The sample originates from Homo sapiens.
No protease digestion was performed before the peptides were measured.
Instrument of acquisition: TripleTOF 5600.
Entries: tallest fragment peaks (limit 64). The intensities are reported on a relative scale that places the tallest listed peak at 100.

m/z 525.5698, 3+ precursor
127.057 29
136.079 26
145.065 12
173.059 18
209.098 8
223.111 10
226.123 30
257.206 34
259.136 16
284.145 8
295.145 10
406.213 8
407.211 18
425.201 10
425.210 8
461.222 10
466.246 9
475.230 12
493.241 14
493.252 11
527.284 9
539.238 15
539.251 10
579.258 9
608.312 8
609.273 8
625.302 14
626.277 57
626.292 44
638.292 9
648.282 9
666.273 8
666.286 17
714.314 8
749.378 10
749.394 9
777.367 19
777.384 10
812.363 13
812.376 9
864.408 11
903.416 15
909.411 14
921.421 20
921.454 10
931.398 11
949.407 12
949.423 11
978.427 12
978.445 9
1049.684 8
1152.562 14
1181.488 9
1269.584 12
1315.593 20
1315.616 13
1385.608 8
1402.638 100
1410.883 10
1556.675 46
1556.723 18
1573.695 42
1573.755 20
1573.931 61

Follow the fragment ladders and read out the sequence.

At charge 3+, a precursor m/z of 525.5698 gives a neutral mass of 1573.688 Da.

y series, C-terminal residue first, counted from water plus a proton (19.018):
y 425.201: +406.183 = a gap, left open
y 539.251: +114.050 = N
y 626.277: +87.026 = S
y 812.363: +186.086 = W
y 909.411: +97.048 = P
y 1152.562: +243.151 = a gap (could be R + S, in either order)
y 1315.616: +163.054 = Y
y 1402.638: +87.022 = S
Subtract the last y ion from the whole peptide (MH+): 172.06 = a gap (could be D + G, in either order)

The b ions, taken from the N-terminus, build up from a proton (1.007):
b2 173.059: +172.052 = a gap (could be D + G, in either order)
b 579.258: +406.199 = a gap, left open
b 666.286: +87.028 = S
b 949.423: +283.137 = a gap (could be P + W, in either order)

Between the cleavages of b 579.258 and y 1152.562, by the precursor mass: 156.12 = R

The steps fix {172.052}SYRSPWSN{406.183}, where a mass stands for residues that they leave open.

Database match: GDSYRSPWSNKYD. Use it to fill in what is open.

GD weighs 172.048, for the gap of 172.052.
KYD weighs 406.185, for the gap of 406.183.
Whole peptide: calculated 1573.680 Da, measured 1573.688.

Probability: 99%
Ion assignments: 136.079 -> imm Y, 145.065 -> a2, 173.059 -> b2, 406.213 -> NKY internal, 407.211 -> y3-H2O, 425.201 -> y3, 475.230 -> b8(2+), 493.241 -> SNKY internal, 527.284 -> RSPW internal, 539.251 -> y4, 579.258 -> b5, 609.273 -> y5-NH3, 626.277 -> y5, 638.292 -> a6, 648.282 -> b6-H2O, 666.286 -> b6, 812.363 -> y6, 909.411 -> y7, 921.421 -> a8, 931.398 -> b8-H2O, 949.423 -> b8, 978.427 -> y8-H2O, 1152.562 -> y9, 1315.616 -> y10, 1385.608 -> y11-NH3, 1402.638 -> y11